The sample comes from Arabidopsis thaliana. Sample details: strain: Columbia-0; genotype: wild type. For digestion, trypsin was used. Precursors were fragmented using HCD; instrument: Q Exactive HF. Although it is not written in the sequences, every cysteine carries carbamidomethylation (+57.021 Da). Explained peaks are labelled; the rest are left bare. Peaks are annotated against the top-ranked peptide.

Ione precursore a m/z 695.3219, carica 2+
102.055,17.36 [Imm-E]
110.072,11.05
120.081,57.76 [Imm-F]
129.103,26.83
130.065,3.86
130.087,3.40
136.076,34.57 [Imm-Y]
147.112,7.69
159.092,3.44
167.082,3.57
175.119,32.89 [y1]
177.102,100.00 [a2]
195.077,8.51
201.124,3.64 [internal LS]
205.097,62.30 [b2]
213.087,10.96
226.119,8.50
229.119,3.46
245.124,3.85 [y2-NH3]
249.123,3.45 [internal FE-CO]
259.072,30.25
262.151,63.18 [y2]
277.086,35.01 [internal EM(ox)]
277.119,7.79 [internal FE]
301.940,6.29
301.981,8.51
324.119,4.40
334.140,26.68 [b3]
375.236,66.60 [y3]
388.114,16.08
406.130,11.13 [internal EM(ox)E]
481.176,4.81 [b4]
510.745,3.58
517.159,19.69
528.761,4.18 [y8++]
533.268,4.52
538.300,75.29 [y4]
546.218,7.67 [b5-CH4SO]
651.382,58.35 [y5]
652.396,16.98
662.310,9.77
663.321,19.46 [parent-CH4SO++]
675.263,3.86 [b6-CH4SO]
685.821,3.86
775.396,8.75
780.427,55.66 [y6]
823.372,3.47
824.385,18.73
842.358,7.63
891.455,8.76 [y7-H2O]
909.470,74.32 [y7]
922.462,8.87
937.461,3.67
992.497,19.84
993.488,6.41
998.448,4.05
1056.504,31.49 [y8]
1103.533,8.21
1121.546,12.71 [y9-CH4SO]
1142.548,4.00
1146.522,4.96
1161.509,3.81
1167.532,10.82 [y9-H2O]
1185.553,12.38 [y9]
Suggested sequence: GFEM(ox)EELYLSR (very high)
Chemical formula: C61H92N14O21S
Precursor mass error: +0.7 ppm
Intensity explained: 74%
Observed mass: 1388.629 Da
Stretches of unproven order: G1-F2